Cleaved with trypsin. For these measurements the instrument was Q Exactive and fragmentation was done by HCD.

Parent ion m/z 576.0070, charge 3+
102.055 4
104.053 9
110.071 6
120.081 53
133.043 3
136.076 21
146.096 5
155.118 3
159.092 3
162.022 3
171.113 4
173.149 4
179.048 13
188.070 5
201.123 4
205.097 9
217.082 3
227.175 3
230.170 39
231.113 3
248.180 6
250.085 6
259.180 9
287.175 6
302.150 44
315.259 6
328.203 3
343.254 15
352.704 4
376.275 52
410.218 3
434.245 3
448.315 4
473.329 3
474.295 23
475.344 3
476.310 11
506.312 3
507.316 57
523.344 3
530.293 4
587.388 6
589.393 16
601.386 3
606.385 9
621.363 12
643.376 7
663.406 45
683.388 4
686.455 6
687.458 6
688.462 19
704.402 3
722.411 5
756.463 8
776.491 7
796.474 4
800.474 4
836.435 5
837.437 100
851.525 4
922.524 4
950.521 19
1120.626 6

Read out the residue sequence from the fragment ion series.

Charge 3+ and m/z 576.0070 put the neutral mass of the precursor at 1724.999 Da.

y ions read from the C-terminal end; the starting point is water plus a proton (19.018):
y1 376.275: +357.257 = K(+229.16)
y2 507.316: +131.041 = M
y3 606.385: +99.069 = V
y4 663.406: +57.021 = G
y5 776.491: +113.085 = L/I
Final y -> MH+: 949.52 = a gap, not read here

For the b series, read from the N-terminus and start from a proton (1.007):
b1 343.254: +342.247 = L/I with the terminal +229.16
b2 474.295: +131.041 = M
b3 621.363: +147.068 = F
b4 722.411: +101.048 = T
b5 837.437: +115.026 = D
b6 950.521: +113.084 = L/I
b8 1120.626: +170.105 = a gap that fits A + V, or G + L/I (order open)
Step from the final b ion to the whole peptide (MH+ - H2O): 587.37 = a gap, not read here

We match the spectrum to (+229.16)-LMFTDILGVMK(+229.16), calculated mass 1724.997 Da. The steps do not tell L from I, so the letters chosen there are not shown by the ladders.

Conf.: confident, 99%
Ion assignments:
376.275 y1+
507.316 y2+
606.385 y3+
663.406 y4+
776.491 y5+
343.254 b1+
474.295 b2+
621.363 b3+
722.411 b4+
837.437 b5+
950.521 b6+
1120.626 b8+
704.402 b4-H2O+
315.259 a1+
922.524 a6+
171.113 LG internal
217.082 TD internal
227.175 IL internal
104.053 imm M
120.081 imm F
230.170 whole tag